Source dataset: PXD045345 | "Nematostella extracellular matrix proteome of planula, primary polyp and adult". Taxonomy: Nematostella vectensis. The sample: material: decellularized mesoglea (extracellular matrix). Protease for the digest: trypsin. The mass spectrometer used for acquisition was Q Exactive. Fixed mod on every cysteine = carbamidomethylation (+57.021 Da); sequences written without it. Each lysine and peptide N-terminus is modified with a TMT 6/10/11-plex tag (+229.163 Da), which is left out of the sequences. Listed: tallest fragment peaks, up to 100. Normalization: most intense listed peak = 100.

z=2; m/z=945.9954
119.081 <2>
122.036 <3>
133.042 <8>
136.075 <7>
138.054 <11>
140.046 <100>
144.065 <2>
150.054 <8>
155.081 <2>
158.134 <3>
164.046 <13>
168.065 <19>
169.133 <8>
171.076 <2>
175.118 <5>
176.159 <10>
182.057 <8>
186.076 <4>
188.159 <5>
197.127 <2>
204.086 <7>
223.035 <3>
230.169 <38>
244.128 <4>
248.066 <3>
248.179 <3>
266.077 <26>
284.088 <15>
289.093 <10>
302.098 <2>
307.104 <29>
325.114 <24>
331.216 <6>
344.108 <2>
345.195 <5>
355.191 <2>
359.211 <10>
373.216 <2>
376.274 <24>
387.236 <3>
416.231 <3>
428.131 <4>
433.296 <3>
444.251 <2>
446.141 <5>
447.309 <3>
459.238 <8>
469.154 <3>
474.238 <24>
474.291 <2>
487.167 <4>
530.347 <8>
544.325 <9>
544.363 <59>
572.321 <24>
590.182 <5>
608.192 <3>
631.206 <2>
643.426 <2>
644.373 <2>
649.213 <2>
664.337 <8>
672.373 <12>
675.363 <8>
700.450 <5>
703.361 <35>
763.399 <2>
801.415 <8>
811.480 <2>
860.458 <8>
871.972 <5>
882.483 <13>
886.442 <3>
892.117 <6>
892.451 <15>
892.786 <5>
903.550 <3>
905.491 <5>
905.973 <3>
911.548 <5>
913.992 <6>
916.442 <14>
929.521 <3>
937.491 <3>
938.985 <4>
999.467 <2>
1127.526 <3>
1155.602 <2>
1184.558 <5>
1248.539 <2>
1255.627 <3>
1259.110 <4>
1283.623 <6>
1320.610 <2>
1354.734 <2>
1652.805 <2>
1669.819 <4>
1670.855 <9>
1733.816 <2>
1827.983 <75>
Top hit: EDVVEDM[+15.9949]QGVPAK
Assignment confidence: 99%
Molecular formula: C75[13C]8H137N17[15N]2O28S
Calculated mass: 1889.9810 Da
Mass error: -2.5 ppm
Explained intensity: 25%
Protein: Death domain-containing protein (NEMVEDRAFT_v1g237924, A7RFT1)
Protein positions: 486-498
Taxon: Nematostella vectensis
Precursor neutral mass: 1889.976 Da
Matched peaks:
* 376.274 = y1
* 447.309 = y2
* 544.363 = y3
* 643.426 = y4
* 700.450 = y5
* 359.211 = b1
* 474.238 = b2
* 672.373 = b4
* 801.415 = b5
* 916.442 = b6
* 811.480 = y6-NH3
* 911.548 = y7-CH4SO
* 1184.558 = b9-CH4SO
* 1283.623 = b10-CH4SO
* 331.216 = a1
* 644.373 = a4
* 913.992 = p-CH4SO^2+
* 230.169 = intact tag